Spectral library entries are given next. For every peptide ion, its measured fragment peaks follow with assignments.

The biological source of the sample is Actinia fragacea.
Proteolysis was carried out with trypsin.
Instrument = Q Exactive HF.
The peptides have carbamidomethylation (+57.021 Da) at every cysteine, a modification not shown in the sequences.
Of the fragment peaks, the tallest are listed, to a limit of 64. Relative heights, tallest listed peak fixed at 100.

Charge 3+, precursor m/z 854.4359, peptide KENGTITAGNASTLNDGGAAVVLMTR
110.071 (11), 129.102 (30), 130.065 (8), 136.075 (16), 147.076 (10),
147.112 (8), 159.091 (16), 175.119 (17) "y1", 181.097 (7), 187.144 (11) "int. TI-CO",
211.129 (12), 215.138 (12) "int. TI", 228.133 (8) "int. LN", 230.077 (11) "int. ND", 243.108 (16) "int. AGN",
244.092 (7) "int. EN", 246.144 (9), 267.100 (8), 276.167 (15) "y2", 407.205 (23) "y3",
415.191 (9), 493.194 (55), 493.745 (11) "b10²⁺", 520.291 (35) "y4", 529.266 (34) "b11²⁺",
537.275 (12), 594.243 (17), 605.292 (10), 614.298 (13) "b13-H2O²⁺", 619.357 (57) "y5",
625.328 (8) "b6-H2O", 643.338 (27) "b6", 666.288 (7), 714.332 (7), 718.425 (44) "y6",
744.386 (17) "b7", 748.430 (12), 789.461 (75) "y7", 797.407 (9) "b8-H2O", 811.385 (25),
815.428 (16) "b8", 836.383 (7), 847.498 (10), 860.497 (28) "y8", 872.445 (18) "b9",
917.519 (31) "y9", 955.462 (22), 974.541 (83) "y10", 986.491 (20) "b10", 1057.527 (22) "b11",
1089.566 (56) "y11", 1126.542 (10) "b12-H2O", 1141.537 (10), 1142.531 (11), 1144.556 (8) "b12",
1145.555 (9) "b12 M+1", 1186.584 (15) "y12-NH3", 1203.610 (100) "y12", 1215.584 (9), 1227.596 (15) "b13-H2O",
1245.596 (13) "b13", 1316.699 (22) "y13", 1358.683 (8) "b14", 1417.732 (9) "y14"
Estimated confidence: very strong, 99%